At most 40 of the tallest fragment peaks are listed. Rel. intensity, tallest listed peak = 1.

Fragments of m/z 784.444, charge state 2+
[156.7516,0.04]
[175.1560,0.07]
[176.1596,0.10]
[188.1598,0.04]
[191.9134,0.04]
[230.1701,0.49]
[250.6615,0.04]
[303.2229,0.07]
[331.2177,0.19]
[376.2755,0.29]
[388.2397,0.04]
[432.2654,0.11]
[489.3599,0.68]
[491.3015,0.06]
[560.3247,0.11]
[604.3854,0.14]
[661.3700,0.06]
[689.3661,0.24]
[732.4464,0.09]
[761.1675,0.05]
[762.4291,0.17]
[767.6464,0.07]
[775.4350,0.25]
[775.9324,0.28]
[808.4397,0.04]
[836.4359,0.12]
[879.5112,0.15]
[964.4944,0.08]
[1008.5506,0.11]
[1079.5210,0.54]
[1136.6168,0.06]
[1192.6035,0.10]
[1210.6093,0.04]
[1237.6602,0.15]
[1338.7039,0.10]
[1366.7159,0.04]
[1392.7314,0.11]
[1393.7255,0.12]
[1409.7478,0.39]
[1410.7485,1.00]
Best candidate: [+229.1629]-TTQEFQDLK[+229.1629] (confidence 99%)
Elemental formula: C64[13C]8H116N14[15N]2O22
Explained intensity: 63%
Cleavages seen: 8 of 8
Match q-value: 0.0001
Source protein: UPF0342 protein BWR10_08440 (BWR10_08440, A0A0D6UEF9)
Residues: 17-25
Order not fixed by the main ion series: none
Fragment assignments: 230.1701 is whole tag, 303.2229 is a1, 331.2177 is b1, 376.2755 is y1, 432.2654 is b2, 489.3599 is y2, 560.3247 is b3, 604.3854 is y3, 661.3700 is a4, 689.3661 is b4, 732.4464 is y4, 775.4350 is prec-H2O²⁺, 775.9324 is prec-NH3²⁺, 808.4397 is a5, 836.4359 is b5, 879.5112 is y5, 964.4944 is b6, 1008.5506 is y6, 1079.5210 is b7, 1136.6168 is y7, 1192.6035 is b8, 1237.6602 is y8

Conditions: The material is from Lacticaseibacillus rhamnosus. Conditions of this sample: strain: BS-Pro-8 (KCTC 15876BP); material: bacterial vesicles (extracellular vesicles and cell-derived vesicles, pooled); method: TMT 6-plex, nano-LC C18, Orbitrap Exploris 480; tmt channels: extracellular vesicles and cell-derived vesicles. The proteins underwent trypsin digestion. Spectra were acquired by HCD fragmentation.